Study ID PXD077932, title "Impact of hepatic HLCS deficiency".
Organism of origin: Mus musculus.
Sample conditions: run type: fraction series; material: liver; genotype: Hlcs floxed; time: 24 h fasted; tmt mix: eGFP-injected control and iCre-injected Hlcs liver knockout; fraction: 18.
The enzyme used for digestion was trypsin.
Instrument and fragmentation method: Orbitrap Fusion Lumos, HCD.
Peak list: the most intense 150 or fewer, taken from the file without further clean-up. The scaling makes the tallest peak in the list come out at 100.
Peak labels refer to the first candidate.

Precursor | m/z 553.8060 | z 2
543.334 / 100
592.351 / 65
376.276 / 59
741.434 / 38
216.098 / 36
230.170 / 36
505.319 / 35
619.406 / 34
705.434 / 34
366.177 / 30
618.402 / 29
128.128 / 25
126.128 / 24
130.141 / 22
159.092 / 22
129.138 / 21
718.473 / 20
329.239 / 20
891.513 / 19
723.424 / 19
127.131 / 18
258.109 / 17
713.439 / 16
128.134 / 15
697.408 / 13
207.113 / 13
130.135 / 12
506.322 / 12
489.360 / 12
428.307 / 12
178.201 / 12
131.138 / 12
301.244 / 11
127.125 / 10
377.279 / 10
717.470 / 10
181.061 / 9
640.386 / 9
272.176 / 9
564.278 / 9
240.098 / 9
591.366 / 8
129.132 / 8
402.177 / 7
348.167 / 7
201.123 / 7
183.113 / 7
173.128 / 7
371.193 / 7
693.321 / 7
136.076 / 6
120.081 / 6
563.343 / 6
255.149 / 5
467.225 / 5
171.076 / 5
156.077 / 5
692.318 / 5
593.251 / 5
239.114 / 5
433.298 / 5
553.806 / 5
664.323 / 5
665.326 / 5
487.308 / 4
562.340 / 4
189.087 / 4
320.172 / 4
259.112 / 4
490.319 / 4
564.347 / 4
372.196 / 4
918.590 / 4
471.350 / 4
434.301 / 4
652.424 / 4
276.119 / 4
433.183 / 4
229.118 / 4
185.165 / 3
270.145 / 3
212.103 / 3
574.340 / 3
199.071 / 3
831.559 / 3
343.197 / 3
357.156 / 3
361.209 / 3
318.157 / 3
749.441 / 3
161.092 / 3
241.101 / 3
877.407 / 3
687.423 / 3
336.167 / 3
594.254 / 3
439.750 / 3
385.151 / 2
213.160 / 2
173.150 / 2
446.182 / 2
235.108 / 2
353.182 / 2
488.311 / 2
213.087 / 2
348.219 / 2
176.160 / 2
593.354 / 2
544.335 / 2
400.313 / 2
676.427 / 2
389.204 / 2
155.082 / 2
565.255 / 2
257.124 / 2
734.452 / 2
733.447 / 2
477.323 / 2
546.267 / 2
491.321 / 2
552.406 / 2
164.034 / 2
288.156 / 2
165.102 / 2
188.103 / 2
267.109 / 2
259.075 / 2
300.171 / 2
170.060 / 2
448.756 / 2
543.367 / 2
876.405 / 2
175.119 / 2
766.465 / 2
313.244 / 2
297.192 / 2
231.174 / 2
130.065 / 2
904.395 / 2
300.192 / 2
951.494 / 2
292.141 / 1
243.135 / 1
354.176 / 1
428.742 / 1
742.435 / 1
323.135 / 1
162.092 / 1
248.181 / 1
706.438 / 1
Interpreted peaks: 376.276 = y1 | 505.319 = y2 | 592.351 = y3 | 705.434 = y4 | 891.513 = y5 | 216.098 = b2 | 402.177 = b3 | 487.308 = y2-H2O | 574.340 = y3-H2O | 687.423 = y4-H2O | 199.071 = b2-NH3 | 385.151 = b3-NH3 | 188.103 = a2 | 553.806 = prec^2+ | 159.092 = imm. W | 230.170 = intact tag | 126.128 = reporter | 127.125 = reporter | 127.131 = reporter | 128.128 = reporter | 128.134 = reporter | 129.132 = reporter | 129.138 = reporter | 130.135 = reporter | 130.141 = reporter | 131.138 = reporter | 231.174 = intact tag 13C | 377.279 = y1 13C | 488.311 = y2-H2O 13C | 506.322 = y2 13C | 593.354 = y3 13C | 706.438 = y4 13C
Sequence: SQWLSEK(tmt) - 0.98
Modified residues: a TMT 6/10/11-plex tag on K7 | Formula: C47[13C]4H80N11[15N]O15 | Cleavages seen: 5 of 6 | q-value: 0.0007 | Precursor neutral mass: 1105.597 Da | Order taken from the database: S1-Q2